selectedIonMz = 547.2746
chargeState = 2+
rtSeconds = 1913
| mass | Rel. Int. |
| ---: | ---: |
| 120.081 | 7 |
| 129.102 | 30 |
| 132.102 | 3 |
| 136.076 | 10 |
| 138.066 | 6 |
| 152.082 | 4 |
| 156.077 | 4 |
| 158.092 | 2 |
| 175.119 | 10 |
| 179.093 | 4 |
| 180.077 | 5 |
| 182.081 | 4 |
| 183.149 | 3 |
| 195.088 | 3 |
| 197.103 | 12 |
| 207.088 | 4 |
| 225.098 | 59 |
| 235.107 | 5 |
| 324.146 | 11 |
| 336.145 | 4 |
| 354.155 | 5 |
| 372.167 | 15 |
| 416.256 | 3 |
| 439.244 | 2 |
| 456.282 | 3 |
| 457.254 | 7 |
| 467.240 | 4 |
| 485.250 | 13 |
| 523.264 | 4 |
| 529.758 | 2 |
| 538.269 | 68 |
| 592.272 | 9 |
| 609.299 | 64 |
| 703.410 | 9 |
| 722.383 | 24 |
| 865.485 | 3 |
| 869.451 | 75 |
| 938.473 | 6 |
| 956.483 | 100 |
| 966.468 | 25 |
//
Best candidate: HSFLPSSYR (prob. 99%)
Modified residues: none
Chemical formula: C50H72N14O14
Calculated monoisotopic mass: 1092.5352 Da
Mass error: -0.5 ppm
Matched intensity: 79%
Protein: Hepatocyte growth factor (HGF, P14210)
Position in protein: 160-168
Protein's organism: Homo sapiens
Order taken from the database: P5-Y8
Fragment assignments:
- 120.081: immonium F
- 136.076: immonium Y
- 158.092: y1-NH3
- 175.119: y1
- 197.103: a2
- 207.088: b2-H2O
- 225.098: b2
- 235.107: int. SF
- 354.155: b3-H2O
- 372.167: b3
- 457.254: a4
- 467.240: b4-H2O
- 485.250: b4
- 538.269: p-H2O^2
- 592.272: y5-NH3
- 609.299: y5
- 722.383: y6
- 869.451: y7
- 938.473: y8-H2O
- 956.483: y8

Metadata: The sample under study is from Homo sapiens. Conditions of this sample: strain: LP-1; material: cell line MHC class I immunopeptides; extract: 35% acetonitrile C18 elution. These peptides were analyzed without prior protease digestion. Spectra were acquired by HCD fragmentation; the instrument was Q Exactive.